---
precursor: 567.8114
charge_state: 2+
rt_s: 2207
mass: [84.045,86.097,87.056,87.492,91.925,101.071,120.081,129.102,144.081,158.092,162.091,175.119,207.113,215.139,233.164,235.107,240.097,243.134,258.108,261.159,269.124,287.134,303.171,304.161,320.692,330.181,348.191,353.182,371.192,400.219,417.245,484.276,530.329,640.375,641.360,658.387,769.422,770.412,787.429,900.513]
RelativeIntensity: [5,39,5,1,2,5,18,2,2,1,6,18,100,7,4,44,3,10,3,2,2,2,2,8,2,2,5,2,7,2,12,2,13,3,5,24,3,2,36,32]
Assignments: 84.045 Imm-E-H2O, 86.097 Imm-L/I, 101.071 Imm-Q, 120.081 Imm-F, 158.092 y_1-NH3, 175.119 y_1, 207.113 a_2, 215.139 internal LE-CO, 233.164 internal FL-CO, 235.107 b_2, 240.097 internal EQ-H2O, 243.134 internal LE, 258.108 internal EQ, 261.159 internal FL, 287.134 y_2-NH3, 304.161 y_2, 320.692 y_5-H2O 2+, 330.181 b_3-H2O, 348.191 b_3, 353.182 internal LEQ-H2O, 371.192 internal LEQ, 400.219 y_3-NH3, 417.245 y_3, 484.276 internal LEQI, 530.329 y_4, 640.375 y_5-H2O, 641.360 y_5-NH3, 658.387 y_5, 769.422 y_6-H2O, 787.429 y_6, 900.513 y_7
Sequence: SFLEQIIER - firm, 99%
PTMs: none
Molecular formula: C51H83N13O16
Precursor error: +0.2 ppm
Backbone bonds with an ion: 7 of 8
Organism: Acetivibrio thermocellus
Observed mass: 1133.608 Da
Residues whose order the peaks leave open: S1-F2

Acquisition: Sample conditions: organism: SEM1b microbial consortium (Ruminiclostridium thermocellum, Coprothermobacter proteolyticus, Methanothermobacter thermautotrophicus and others); material: cells from culture; medium: spruce cellulose medium; time: 13 h. The proteins were cleaved with trypsin. Mass spectrometer: Q Exactive. Fragmentation method: HCD.